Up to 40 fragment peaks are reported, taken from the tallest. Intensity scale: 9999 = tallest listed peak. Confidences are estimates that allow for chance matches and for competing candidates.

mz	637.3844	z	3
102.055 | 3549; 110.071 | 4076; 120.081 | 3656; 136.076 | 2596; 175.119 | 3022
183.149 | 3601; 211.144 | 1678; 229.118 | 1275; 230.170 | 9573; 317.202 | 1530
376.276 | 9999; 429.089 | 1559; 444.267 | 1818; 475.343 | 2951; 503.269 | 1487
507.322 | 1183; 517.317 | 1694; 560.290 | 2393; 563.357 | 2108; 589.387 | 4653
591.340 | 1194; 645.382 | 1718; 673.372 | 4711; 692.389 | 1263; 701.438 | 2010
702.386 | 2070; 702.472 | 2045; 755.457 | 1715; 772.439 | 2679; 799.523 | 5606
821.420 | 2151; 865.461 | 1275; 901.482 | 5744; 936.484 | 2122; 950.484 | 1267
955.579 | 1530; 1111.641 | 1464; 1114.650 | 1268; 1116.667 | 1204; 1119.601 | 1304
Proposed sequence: [TMT6plex]-TGDGIVEPIPLNVK[TMT6plex]
Chance of being right: 0.99
Modifications: a TMT 6/10/11-plex tag on the N-terminus and a TMT 6/10/11-plex tag on K14
Elemental formula: C81[13C]8H150N18[15N]2O25
Error: +1.2 ppm
Backbone bonds with an ion: 10 of 13
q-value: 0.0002
From protein: G patch domain-containing protein 11 (Gpatch11, F1LV52)
Location: 95-108
Species: Rattus norvegicus
Precursor neutral mass: 1909.131 Da
Fragment ions: 376.276: y(1), 230.170: whole tag, 901.482: b(7), 799.523: y(5), 673.372: b(5), 589.387: y(3), 183.149: internal PI-CO, 102.055: Imm-E, 475.343: y(2), 772.439: b(6), 560.290: b(4), 702.472: y(4), 645.382: a(5), 211.144: internal PI, 955.579: p^2+, 503.269: b(3), 229.118: internal VE

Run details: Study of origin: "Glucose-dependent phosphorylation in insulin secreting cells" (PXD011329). The biological source of the sample is Rattus norvegicus. The sample: strain: INS-1E; material: cell lysate; medium: Krebs-Ringer bicarbonate HEPES buffer; multiplexed conditions: high glucose 16.7 mM and low glucose 2.5 mM at 5, 30 and 60 min. Proteolytic enzyme: trypsin. The instrument used was LTQ Orbitrap Elite.